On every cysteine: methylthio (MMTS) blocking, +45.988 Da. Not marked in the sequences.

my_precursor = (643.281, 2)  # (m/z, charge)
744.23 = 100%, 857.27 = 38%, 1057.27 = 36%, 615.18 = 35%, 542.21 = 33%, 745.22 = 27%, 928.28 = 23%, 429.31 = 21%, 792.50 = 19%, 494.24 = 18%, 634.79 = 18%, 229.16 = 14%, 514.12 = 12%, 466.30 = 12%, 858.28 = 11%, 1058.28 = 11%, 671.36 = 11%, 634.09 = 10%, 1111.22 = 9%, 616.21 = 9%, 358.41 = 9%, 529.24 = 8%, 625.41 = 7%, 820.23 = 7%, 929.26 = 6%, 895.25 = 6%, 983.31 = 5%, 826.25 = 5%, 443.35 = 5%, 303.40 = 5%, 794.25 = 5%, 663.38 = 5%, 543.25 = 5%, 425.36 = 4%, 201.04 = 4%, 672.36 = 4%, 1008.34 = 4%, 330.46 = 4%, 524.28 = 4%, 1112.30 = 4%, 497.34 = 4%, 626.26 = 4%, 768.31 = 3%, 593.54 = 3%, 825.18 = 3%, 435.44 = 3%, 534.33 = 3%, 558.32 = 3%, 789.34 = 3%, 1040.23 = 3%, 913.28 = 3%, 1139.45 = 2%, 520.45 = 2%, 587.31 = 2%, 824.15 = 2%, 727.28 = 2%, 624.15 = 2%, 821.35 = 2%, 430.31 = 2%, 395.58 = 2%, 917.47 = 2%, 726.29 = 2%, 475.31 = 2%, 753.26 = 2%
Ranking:
- VEEAIECYQR - 99%
Mods: only the fixed ones
Elemental formula: C53H84N14O19S2
Theoretical neutral mass: 1284.5479 Da
Bond coverage: 8 of 9
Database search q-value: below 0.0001
Source protein: Alpha-soluble NSF attachment protein (BEMITA_LOCUS9372, A0A9P0AD84)
Species: Bemisia tabaci
Order taken from the database: V1-E2
What each peak is:
mz,ion
744.23,y5
857.27,y6
1057.27,y8
615.18,y4
542.21,b5
745.22,y5 iso1
928.28,y7
429.31,b4 or y6^2+
229.16,b2
466.30,y3
858.28,y6 iso1
1058.28,y8 iso1
671.36,b6
634.09,precursor-18^2+
1111.22,b9
616.21,y4 iso1
529.24,y8^2+
820.23,b7
929.26,y7 iso1
983.31,b8
543.25,b5 iso1
201.04,a2
672.36,b6 iso1
524.28,b5-18
1112.30,b9 iso1
727.28,y5-17
821.35,b7 iso1
726.29,y5-18

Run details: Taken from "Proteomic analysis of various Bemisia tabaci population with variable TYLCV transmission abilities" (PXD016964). Species sampled: Bemisia tabaci. Sample conditions: material: whole adult insects; medium: cotton seedlings. The sample was digested using trypsin. Analysis was carried out on LTQ Orbitrap Velos. Expect fragment mass errors of up to 0.5 m/z.